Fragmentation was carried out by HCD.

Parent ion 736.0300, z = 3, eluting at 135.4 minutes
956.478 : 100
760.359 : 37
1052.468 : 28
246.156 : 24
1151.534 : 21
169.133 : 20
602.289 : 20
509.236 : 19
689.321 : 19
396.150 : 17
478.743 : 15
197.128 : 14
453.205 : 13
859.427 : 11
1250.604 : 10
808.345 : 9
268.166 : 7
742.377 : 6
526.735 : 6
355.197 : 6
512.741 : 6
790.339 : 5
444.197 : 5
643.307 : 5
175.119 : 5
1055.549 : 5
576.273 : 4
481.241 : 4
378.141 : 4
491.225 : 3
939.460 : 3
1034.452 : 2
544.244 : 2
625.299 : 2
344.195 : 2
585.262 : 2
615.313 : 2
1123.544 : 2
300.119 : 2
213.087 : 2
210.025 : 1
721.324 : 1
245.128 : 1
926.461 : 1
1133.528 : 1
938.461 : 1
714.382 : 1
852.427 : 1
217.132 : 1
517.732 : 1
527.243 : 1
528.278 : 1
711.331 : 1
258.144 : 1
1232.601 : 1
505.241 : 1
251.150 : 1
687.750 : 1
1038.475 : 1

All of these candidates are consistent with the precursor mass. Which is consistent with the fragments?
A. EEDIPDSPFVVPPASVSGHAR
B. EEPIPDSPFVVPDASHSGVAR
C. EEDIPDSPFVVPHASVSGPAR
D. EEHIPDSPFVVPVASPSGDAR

D (EEHIPDSPFVVPVASPSGDAR). Looking at matched b and y ions, we get 2 for A, 2 for B, 2 for C and 20 for D.

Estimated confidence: very strong, 99%
Marked peaks: 169.133 (internal VP-CO); 175.119 (y1); 197.128 (internal VP); 213.087 (internal PD); 217.132 (internal PF-CO); 245.128 (internal PF); 246.156 (y2); 251.150 (internal HI); 258.144 (internal VAS); 268.166 (internal PVA); 300.119 (internal PDS); 344.195 (internal PFV); 355.197 (internal PVAS); 378.141 (b3-H2O); 396.150 (b3); 444.197 (b8-H2O++); 453.205 (b8++); 478.743 (y10++); 481.241 (a4); 491.225 (b4-H2O); 505.241 (y5); 509.236 (b4); 517.732 (b9-H2O++); 526.735 (b9++); 528.278 (y11++); 544.244 (internal PDSPF); 576.273 (b10++); 585.262 (y6-NH3); 602.289 (y6); 643.307 (internal PDSPFV); 689.321 (y7); 760.359 (y8); 790.339 (b7-H2O); 808.345 (b7); 859.427 (y9); 938.461 (y10-H2O); 939.460 (y10-NH3); 956.478 (y10); 1034.452 (b9-H2O); 1052.468 (b9); 1055.549 (y11); 1123.544 (a10); 1133.528 (b10-H2O); 1151.534 (b10); 1232.601 (b11-H2O); 1250.604 (b11)